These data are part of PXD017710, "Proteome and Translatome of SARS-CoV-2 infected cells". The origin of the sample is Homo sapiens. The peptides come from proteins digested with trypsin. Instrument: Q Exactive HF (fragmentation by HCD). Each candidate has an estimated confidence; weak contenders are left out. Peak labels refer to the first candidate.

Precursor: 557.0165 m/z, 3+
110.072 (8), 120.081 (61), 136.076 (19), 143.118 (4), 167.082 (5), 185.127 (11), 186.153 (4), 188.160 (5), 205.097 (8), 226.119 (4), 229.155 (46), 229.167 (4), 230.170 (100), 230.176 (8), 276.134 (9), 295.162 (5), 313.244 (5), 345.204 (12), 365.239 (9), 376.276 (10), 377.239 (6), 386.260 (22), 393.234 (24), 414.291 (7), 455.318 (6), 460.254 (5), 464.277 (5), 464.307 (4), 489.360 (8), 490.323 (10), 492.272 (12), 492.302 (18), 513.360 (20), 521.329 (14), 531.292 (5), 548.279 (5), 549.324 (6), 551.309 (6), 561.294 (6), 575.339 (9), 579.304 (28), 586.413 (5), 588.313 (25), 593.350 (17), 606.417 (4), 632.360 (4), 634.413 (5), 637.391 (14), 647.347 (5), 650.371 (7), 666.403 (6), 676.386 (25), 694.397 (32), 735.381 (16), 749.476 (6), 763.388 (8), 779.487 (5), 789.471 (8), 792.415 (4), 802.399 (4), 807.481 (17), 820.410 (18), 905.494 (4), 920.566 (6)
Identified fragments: 229.155 [y2 +PI], 586.413 [y3 +K[TMT6plex]], 749.476 [y4 +Y], 393.234 [b1 +[TMT6plex]-Y], 492.302 [b2 +V], 593.350 [b3 +T], 694.397 [b4 +T], 807.481 [b5 +L], 920.566 [b6 +L], 575.339 [b3-H2O], 676.386 [b4-H2O], 789.471 [b5-H2O], 365.239 [a1], 464.307 [a2], 666.403 [a4], 779.487 [a5], 634.413 [int LYK[TMT6plex]], 136.076 [immonium Y], 230.170 [intact tag]
Peptide matches:
1) [TMT6plex]-YVTTLLYK[TMT6plex]PI	very high, 99%
Modifications: a TMT 6/10/11-plex tag on the N-terminus and a TMT 6/10/11-plex tag on K8
Formula: C76[13C]8H135N13[15N]2O19
Calculated mass: 1668.0268 Da
Explained intensity: 45%
Backbone bonds with an ion: 8 of 9
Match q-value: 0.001
Precursor neutral mass: 1668.028 Da